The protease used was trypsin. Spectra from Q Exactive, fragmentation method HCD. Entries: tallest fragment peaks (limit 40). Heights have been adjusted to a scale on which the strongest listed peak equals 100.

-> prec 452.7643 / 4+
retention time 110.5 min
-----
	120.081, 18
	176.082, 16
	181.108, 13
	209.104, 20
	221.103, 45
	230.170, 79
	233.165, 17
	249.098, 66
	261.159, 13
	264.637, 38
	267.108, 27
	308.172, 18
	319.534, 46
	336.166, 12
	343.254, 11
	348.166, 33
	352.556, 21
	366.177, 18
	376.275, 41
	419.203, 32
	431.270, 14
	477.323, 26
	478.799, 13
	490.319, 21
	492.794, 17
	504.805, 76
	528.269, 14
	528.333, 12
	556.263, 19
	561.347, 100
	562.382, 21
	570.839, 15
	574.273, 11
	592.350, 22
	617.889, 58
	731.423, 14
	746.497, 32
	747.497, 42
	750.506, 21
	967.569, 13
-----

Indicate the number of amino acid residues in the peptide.
A total of 13 residues.

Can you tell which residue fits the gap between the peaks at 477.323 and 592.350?
Between the peaks lies a gap of 115.027, matching aspartate (D), for which the residue mass is 115.027.

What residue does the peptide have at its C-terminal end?
Residue: lysine (K).

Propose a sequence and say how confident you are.
EHVAHLLFLRDTK[TMT6plex] (99%)

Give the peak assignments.
376.275 [y1] | 477.323 [y2] | 592.350 [y3] | 431.270 [y5 2+] | 504.805 [y6 2+] | 561.347 [y7 2+] | 617.889 [y8 2+] | 267.108 [b2] | 366.177 [b3] | 574.273 [b5] | 731.423 [y4-NH3] | 249.098 [b2-H2O] | 348.166 [b3-H2O] | 419.203 [b4-H2O] | 556.263 [b5-H2O] | 181.108 [int(AH-CO)] | 209.104 [int(AH)] | 233.165 [int(LF-CO)] | 261.159 [int(LF)] | 308.172 [int(HVA)] | 120.081 [imm(F)] | 230.170 [intact tag]